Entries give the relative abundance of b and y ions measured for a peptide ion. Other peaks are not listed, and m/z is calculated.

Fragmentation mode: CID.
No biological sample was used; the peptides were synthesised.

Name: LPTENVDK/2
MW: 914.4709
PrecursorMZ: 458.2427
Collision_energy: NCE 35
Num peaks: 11
147.113 1 y1
211.144 7 b2
262.140 2 y2
353.174 3 y6^2
401.701 100 y7^2
441.234 2 b4
475.251 4 y4
604.294 4 y5
705.341 22 y6
769.373 5 b7
802.394 13 y7

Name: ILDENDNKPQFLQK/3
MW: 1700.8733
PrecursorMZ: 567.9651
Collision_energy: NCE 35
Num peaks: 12
227.175 9 b2
342.202 2 b3
380.721 1 y6^2
471.245 2 b4
501.790 7 y8^2
559.304 3 y9^2
616.325 8 y10^2
680.846 6 y11^2
700.315 2 b6
738.360 100 y12^2
760.435 4 y6
794.902 27 y13^2

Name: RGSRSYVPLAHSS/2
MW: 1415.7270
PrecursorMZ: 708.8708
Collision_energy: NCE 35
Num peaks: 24
301.162 5 b3
330.141 18 y3
401.178 9 y4
403.717 5 b7^2
452.243 3 b8^2
457.263 14 b4
480.743 5 y9^2
508.785 20 b9^2
514.262 6 y5
544.295 29 b5
558.793 2 y10^2
602.309 9 y11^2
611.315 68 y6
612.833 68 b11^2
630.820 5 y12^2
656.349 100 b12^2
806.427 27 b7
873.446 8 y8
903.480 2 b8
960.479 9 y9
1016.564 6 b9
1087.601 17 b10
1203.612 3 y11
1260.633 11 y12

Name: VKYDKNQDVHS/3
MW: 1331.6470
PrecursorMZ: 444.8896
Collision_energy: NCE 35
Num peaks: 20
228.171 10 b2
229.106 2 y4^2
243.109 2 y2
342.177 13 y3
350.156 2 y6^2
374.703 2 b6^2
391.234 2 b3
414.204 7 y7^2
438.732 18 b7^2
457.204 3 y4
471.717 6 y8^2
496.246 22 b8^2
506.261 2 b4
545.780 9 b9^2
553.249 100 y9^2
585.263 6 y5
614.309 11 b10^2
617.297 17 y10^2
634.356 3 b5
699.306 2 y6

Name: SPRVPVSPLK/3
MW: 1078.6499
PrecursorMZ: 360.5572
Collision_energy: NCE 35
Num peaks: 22
130.602 3 y2^2
147.113 6 y1
179.128 5 y3^2
185.092 2 b2
220.634 9 b4^2
222.644 17 y4^2
260.197 18 y2
269.161 83 b5^2
318.695 54 b6^2
320.705 29 y6^2
341.193 3 b3
410.737 3 b8^2
440.262 32 b4
444.282 100 y4
448.290 11 y8^2
467.279 6 b9^2
496.816 12 y9^2
537.314 1 b5
543.350 12 y5
636.383 10 b6
640.403 8 y6
723.415 2 b7

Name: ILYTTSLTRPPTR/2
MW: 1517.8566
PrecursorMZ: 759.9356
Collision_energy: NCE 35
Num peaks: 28
227.175 4 b2
364.214 1 y6^2
373.219 4 y3
390.239 2 b3
420.756 2 y7^2
464.272 3 y8^2
470.272 100 y4
491.286 3 b4
514.796 6 y9^2
565.320 9 y10^2
592.334 1 b5
622.356 1 b11^2
626.373 5 y5
646.852 33 y11^2
672.880 1 b12^2
679.366 2 b6
703.394 19 y12^2
727.421 12 y6
792.450 2 b7
840.505 5 y7
893.498 4 b8
927.537 8 y8
1028.585 6 y9
1049.599 92 b9
1129.632 7 y10
1146.652 2 b10
1292.696 4 y11
1344.752 26 b12

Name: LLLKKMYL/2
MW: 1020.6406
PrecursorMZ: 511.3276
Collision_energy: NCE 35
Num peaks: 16
227.175 34 b2
295.165 19 y2
340.259 4 b3
341.701 2 y5^2
398.243 57 y6^2
426.206 2 y3
445.780 40 b7^2
454.786 100 y7^2
468.354 3 b4
554.301 17 y4
596.449 5 b5
682.396 38 y5
727.490 17 b6
795.480 96 y6
890.553 13 b7
908.564 9 y7

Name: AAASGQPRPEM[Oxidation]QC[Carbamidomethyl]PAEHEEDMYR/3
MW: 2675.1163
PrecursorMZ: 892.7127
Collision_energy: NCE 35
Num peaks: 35
469.223 41 y3
486.231 7 b6
490.201 15 y7^2
584.250 11 y4
620.791 4 b12^2
638.767 37 y10^2
700.806 11 b13^2
713.292 19 y5
718.782 7 y11^2
739.385 15 b8
784.851 4 b15^2
842.335 33 y6
849.372 11 b16^2
856.329 15 y13^2
917.902 11 b17^2
965.480 11 b10
969.377 7 y15^2
979.394 41 y7
982.423 15 b18^2
1046.944 11 b19^2
1095.954 100 y17^2
1104.458 67 b20^2
1108.436 15 y8
1112.515 4 b11
1169.978 4 b21^2
1179.474 11 y9
1188.494 26 y19^2
1232.010 26 y20^2
1240.574 7 b12
1251.510 7 b22^2
1267.528 19 y21^2
1276.526 56 y10
1400.604 15 b13
1436.557 4 y11
1697.737 7 b16

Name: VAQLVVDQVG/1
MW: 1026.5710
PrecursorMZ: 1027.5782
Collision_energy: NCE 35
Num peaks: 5
511.324 5 b5
610.392 7 b6
725.419 5 b7
853.478 25 b8
952.546 100 b9

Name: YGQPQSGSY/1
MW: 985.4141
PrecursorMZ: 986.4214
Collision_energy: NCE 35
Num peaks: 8
349.151 2 b3
574.262 7 b5
638.278 100 y6
661.294 7 b6
718.315 8 b7
766.337 4 y7
805.348 21 b8
823.358 1 y8

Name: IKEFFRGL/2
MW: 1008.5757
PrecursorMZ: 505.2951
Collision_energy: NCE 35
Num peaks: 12
242.186 16 b2
345.224 3 y3
371.229 12 b3
411.237 4 b6^2
439.748 9 b7^2
448.753 56 y7^2
492.293 9 y4
518.297 2 b4
639.361 26 y5
768.404 100 y6
878.488 1 b7
896.499 2 y7

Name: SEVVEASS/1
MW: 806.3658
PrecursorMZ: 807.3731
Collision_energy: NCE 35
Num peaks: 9
316.150 10 b3
393.162 8 y4
415.219 7 b4
492.230 8 y5
544.261 25 b5
591.298 5 y6
615.298 96 b6
702.330 100 b7
720.341 1 y7

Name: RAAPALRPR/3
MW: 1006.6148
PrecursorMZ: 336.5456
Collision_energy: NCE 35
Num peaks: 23
114.576 6 b2^2
136.589 4 y2^2
175.119 26 y1
198.621 13 b4^2
214.640 1 y3^2
228.146 4 b2
234.140 1 b5^2
271.182 18 y4^2
272.172 75 y2
299.183 90 b3
306.701 2 y5^2
355.227 42 y6^2
368.732 39 b7^2
390.746 42 y7^2
396.235 6 b4
417.259 14 b8^2
426.264 100 y8^2
428.273 4 y3
467.272 75 b5
541.357 3 y4
580.357 10 b6
612.394 2 y5
709.447 4 y6

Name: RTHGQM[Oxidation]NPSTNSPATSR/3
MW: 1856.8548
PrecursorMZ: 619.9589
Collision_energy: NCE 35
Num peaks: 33
258.156 9 b2
262.151 4 y2
266.148 4 y5^2
290.651 9 b5^2
363.199 5 y3
364.169 24 b6^2
395.215 20 b3
421.190 89 b7^2
434.236 7 y4
452.236 7 b4
460.725 5 y9^2
469.717 44 b8^2
509.252 95 y10^2
513.233 35 b9^2
531.289 95 y5
563.757 38 b10^2
566.273 5 y11^2
580.295 20 b5
664.294 62 b12^2
703.820 2 y13^2
727.330 9 b6
732.363 100 y7
748.339 7 b14^2
798.863 9 b15^2
800.860 15 y15^2
833.411 69 y8
841.373 80 b7
842.379 31 b16^2
920.443 13 y9
1017.496 38 y10
1126.506 2 b10
1131.539 5 y11
1327.581 4 b12